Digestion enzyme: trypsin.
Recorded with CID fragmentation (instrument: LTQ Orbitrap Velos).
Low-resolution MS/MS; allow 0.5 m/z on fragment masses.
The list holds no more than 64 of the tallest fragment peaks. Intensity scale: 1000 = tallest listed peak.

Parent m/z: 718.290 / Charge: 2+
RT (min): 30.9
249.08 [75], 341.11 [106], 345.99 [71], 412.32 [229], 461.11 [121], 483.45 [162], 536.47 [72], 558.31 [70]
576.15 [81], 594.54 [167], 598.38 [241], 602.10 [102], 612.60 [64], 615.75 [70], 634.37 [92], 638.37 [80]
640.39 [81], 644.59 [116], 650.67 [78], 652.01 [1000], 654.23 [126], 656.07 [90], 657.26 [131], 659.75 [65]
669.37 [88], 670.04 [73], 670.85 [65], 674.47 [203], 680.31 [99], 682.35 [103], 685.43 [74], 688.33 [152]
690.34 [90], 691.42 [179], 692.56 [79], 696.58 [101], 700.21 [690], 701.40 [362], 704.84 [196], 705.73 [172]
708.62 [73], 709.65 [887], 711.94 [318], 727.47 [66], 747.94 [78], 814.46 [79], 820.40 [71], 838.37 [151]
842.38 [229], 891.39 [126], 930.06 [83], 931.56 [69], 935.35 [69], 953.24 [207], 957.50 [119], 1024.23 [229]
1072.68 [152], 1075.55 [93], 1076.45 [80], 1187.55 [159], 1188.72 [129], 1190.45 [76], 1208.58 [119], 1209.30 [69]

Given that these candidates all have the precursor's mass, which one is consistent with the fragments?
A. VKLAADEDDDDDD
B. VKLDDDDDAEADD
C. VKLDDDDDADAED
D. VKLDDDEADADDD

A. Matched b and y fragment ions: 18 for A, 7 for B, 3 for C and 8 for D.

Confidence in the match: 0.99
Peak assignments: y2 = 249.08, y7 = 838.37, y8 = 953.24, y9 = 1024.23, y11 = 1208.58, b3 = 341.11, b4 = 412.32, b5 = 483.45, b6 = 598.38, b7 = 727.47, b8 = 842.38, b9 = 957.50, b10 = 1072.68, b11 = 1187.55, b12 2+ = 652.01, y3-H2O = 345.99, y4-H2O = 461.11, y5-H2O = 576.15, y7-H2O = 820.40, y8-H2O = 935.35, y11-H2O = 1190.45, y12-H2O 2+ = 659.75, a8 = 814.46, b11 2+ or y5 = 594.54, prec-H2O 2+ = 709.65, b11 13C = 1188.72